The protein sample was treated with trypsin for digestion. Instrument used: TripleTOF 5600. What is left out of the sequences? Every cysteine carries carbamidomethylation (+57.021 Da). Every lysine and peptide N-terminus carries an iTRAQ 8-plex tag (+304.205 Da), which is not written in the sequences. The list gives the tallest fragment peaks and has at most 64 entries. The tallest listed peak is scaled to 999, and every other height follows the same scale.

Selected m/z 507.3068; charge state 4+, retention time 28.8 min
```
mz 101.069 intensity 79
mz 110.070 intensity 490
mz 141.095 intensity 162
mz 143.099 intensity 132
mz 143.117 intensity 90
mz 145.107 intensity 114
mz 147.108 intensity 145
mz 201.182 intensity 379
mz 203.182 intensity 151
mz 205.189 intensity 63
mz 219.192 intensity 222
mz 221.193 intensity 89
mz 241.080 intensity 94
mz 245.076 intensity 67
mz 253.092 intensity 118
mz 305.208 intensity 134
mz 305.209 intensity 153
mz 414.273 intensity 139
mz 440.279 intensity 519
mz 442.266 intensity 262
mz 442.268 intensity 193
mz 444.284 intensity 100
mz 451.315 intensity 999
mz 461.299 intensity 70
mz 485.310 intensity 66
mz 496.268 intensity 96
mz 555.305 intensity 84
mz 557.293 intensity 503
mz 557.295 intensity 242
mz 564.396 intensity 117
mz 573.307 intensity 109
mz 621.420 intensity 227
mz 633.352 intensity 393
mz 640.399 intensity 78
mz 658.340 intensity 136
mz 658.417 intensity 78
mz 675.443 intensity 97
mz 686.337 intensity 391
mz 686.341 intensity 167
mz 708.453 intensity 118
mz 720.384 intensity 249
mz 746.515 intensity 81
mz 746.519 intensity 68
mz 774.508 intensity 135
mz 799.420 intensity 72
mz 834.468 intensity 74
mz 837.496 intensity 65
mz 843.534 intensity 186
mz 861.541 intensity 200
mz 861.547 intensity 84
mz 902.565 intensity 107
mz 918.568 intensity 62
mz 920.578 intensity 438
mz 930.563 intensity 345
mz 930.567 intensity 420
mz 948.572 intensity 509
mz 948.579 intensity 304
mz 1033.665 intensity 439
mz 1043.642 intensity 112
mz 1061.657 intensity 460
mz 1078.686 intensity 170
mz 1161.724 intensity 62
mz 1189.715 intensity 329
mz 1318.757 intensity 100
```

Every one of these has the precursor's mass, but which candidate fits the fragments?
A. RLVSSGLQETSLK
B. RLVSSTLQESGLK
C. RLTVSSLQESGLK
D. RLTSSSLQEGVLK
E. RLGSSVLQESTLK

Final answer: C, RLTVSSLQESGLK. Matched ions (b and y): 2 for A, 9 for B, 12 for C, 3 for D and 2 for E.

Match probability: 99%
Fragment ions: 101.069 imm Q, 305.209 whole tag, 451.315 y1, 564.396 y2, 621.420 y3, 658.417 b3-NH3, 675.443 b3, 708.453 y4, 746.515 a4, 774.508 b4, 837.496 y5, 843.534 b5-H2O, 861.547 b5, 920.578 a6, 930.567 b6-H2O, 948.579 b6, 1033.665 a7, 1043.642 b7-H2O, 1061.657 b7, 1161.724 a8, 1189.715 b8, 1318.757 b9